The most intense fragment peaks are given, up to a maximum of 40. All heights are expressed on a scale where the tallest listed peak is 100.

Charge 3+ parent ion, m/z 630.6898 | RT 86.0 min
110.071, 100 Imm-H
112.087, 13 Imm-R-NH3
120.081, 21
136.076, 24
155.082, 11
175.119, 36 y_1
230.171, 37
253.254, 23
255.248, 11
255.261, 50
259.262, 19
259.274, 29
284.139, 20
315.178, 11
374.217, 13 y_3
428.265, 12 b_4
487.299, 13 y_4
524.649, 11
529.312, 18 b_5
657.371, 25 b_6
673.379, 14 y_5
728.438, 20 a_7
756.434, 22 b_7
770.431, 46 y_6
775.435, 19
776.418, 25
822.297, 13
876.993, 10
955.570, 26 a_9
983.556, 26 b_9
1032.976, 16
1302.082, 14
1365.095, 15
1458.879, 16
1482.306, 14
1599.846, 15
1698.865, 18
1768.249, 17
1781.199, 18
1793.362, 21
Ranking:
1. RLSATQVLNHPWIAQR: 0.99
Modified residues: none; Calculated mass: 1889.0384 Da; Explained intensity: 43%; Bond coverage: 10 of 15; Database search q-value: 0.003; Source protein: Ribosomal protein S6 kinase (MGAL_10B027742, A0A8B6C8G8); Residues: 660-675; Species: Mytilus galloprovincialis; Stretches of unproven order: R1-A4, L8-N9, A14-Q15

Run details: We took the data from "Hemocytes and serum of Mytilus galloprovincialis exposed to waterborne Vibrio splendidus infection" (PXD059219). This one is from Mytilus galloprovincialis. The sample: run type: fraction series; material: hemocytes; tmt mix: 5 control and 5 Vibrio splendidus infected pools; fraction: high pH fraction 8. Enzyme used for proteolysis: trypsin. Mass spectrometer used: LTQ Orbitrap Elite.